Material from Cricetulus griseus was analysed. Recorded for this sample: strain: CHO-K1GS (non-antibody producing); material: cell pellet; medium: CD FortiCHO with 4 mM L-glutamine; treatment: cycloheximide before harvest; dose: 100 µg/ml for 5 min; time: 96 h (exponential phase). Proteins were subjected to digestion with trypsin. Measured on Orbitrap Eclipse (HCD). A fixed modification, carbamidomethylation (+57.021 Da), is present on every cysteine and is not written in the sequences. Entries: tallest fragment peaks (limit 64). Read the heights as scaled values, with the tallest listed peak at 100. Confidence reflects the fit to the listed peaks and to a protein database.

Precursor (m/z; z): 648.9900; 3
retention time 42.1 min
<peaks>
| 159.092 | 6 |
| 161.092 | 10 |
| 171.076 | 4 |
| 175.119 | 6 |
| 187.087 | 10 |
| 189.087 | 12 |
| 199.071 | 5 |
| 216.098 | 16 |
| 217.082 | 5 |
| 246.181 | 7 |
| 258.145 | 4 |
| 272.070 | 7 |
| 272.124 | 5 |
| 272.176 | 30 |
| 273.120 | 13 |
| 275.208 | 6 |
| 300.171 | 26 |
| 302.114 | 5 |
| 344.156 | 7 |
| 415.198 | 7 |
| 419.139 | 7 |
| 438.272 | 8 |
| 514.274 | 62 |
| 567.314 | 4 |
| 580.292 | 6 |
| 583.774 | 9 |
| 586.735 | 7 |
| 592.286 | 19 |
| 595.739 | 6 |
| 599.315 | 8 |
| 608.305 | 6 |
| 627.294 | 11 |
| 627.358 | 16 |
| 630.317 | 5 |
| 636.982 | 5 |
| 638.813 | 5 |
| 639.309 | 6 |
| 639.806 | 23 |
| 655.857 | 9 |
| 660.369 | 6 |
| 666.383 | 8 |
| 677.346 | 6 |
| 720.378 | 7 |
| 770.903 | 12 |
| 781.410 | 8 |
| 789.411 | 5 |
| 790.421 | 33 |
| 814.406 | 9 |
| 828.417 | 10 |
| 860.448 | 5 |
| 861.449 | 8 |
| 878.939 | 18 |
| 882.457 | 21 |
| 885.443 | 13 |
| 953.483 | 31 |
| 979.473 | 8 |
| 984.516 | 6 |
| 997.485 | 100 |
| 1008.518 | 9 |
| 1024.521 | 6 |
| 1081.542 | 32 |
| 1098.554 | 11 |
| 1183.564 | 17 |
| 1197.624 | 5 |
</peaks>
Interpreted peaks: {"246.181": "y2", "677.346": "y6", "814.406": "y7", "885.443": "y8", "984.516": "y9", "1098.554": "y10", "1197.624": "y11", "599.315": "y11^2", "655.857": "y12^2", "720.378": "y13^2", "770.903": "y14^2", "828.417": "y15^2", "878.939": "y16^2", "189.087": "b2", "171.076": "b2-H2O", "272.124": "b3-H2O", "161.092": "a2"}
Ranking:
* STTDTELVNVAHSNTEVK, very high, 99%
Explained intensity: 19%
Bond coverage: 12 of 17
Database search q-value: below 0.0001